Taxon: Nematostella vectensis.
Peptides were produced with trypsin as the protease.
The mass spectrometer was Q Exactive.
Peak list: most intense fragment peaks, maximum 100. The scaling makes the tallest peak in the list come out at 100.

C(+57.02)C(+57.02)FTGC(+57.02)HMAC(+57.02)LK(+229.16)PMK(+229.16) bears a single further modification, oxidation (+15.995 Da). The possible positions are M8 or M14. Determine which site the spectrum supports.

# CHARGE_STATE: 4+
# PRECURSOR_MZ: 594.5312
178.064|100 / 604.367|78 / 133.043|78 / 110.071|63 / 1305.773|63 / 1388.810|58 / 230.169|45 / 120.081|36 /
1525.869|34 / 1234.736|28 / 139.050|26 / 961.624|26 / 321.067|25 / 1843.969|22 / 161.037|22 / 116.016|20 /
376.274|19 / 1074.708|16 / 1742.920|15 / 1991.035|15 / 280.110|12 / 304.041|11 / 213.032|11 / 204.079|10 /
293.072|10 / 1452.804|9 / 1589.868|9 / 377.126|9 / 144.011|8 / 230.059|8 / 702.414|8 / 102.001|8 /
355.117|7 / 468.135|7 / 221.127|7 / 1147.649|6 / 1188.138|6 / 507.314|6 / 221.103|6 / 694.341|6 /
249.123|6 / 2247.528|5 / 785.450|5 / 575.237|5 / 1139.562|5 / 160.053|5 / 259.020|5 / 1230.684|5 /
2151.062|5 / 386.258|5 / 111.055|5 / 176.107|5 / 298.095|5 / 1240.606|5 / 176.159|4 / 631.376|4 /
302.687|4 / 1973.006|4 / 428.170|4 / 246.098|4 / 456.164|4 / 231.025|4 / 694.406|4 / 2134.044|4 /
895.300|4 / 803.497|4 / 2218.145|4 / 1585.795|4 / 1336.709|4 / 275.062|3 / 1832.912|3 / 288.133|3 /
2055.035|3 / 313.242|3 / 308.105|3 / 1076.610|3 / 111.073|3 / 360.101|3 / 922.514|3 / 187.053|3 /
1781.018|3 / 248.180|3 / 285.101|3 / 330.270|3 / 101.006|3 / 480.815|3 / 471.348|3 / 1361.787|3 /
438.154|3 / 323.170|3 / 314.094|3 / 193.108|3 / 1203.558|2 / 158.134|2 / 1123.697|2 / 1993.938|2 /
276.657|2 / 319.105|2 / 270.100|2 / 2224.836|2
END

Placement on M8 fits y3 at 604.367, y6 at 1234.736 and y7 at 1305.773; placement on M14 does not. The modification is located at M8, i.e. C(+57.02)C(+57.02)FTGC(+57.02)HM(+15.99)AC(+57.02)LK(+229.16)PMK(+229.16).

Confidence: fairly high
Other contenders: C(+57.02)C(+57.02)FTGC(+57.02)H(+15.99)MAC(+57.02)LK(+229.16)PMK(+229.16) - very low
Fragment annotation for the leading candidate: 110.071 (imm(H)), 111.073 (imm(H)+i), 120.081 (imm(F)), 133.043 (a1), 221.127 (int(FT-28)), 230.169 (tag ion), 249.123 (int(FT)), 270.100 (int(C(+57.02)H-28)), 280.110 (int(C(+57.02)F-28)), 285.101 (int(HM(+15.99))), 293.072 (a2), 298.095 (int(C(+57.02)H)), 302.687 (y3^2), 308.105 (int(C(+57.02)F)), 319.105 (int(TGC(+57.02))), 321.067 (b2), 355.117 (int(GC(+57.02)H)), 376.274 (y1), 456.164 (int(TGC(+57.02)H)), 468.135 (b3), 471.348 (int(LK(+229.16))), 507.314 (y2), 604.367 (y3), 631.376 (int(C(+57.02)LK(+229.16))), 702.414 (int(AC(+57.02)LK(+229.16))), 961.624 (y4), 1074.708 (y5), 1234.736 (y6), 1305.773 (y7), 1388.810 (y8-64), 1452.804 (y8), 1525.869 (y9-64), 1589.868 (y9), 1742.920 (y11-64), 1843.969 (y12-64), 1991.035 (y13-64), 2055.035 (y13), 2151.062 (y14-64)